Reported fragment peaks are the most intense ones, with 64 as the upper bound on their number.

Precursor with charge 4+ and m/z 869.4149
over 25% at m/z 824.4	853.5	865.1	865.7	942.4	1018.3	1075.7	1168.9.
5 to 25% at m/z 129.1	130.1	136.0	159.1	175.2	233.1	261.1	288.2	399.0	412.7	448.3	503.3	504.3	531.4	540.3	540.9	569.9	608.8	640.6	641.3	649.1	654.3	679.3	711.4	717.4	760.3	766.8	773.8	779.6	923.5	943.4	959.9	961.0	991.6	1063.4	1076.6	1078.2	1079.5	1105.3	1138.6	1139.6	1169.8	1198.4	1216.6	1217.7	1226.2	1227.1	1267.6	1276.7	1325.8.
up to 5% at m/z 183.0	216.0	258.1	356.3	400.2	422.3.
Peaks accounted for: y1 +R at 175.2, y2 +L at 288.2, y4 +NE at 531.4, y7 +TFY at 942.4, y8 +H at 1079.5, y8^2+ at 540.3, y9 +H at 1216.6, y9^2+ at 608.8, y14^2+ at 961.0, y15^2+ +D at 1018.3, y16^2+ +D at 1075.7, y16^3+ at 717.4, y17^2+ +W at 1168.9, y17^3+ at 779.6, b2 +YP at 261.1, b4 +IE at 503.3, b8 at 923.5, b10 +TN at 1138.6, b10^2+ at 569.9, b19^2+ at 1198.4, y6-17 at 824.4, b3-18 at 356.3, b6-18 at 679.3, a2 at 233.1, Imm-Y at 136.0, Imm-W at 159.1, y7 13C at 943.4, b10 13C at 1139.6
Matches:
1. YPIEHGIITNWDDM[+15.9949]EKIWHHTFYNELR as its M+1 isotope - 65%
2. YPIEHGIITN[+0.9840]WDDM[+15.9949]EKIWHHTFYNELR - 10%
Measured neutral mass: 3473.630 Da (M+1 peak)

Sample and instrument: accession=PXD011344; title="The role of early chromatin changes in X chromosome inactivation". Derived from Mus musculus. Proteins were digested with trypsin. Note that the data were acquired on Orbitrap Fusion with HCD fragmentation. Fragments were measured at unit resolution, so match them within 0.5 m/z.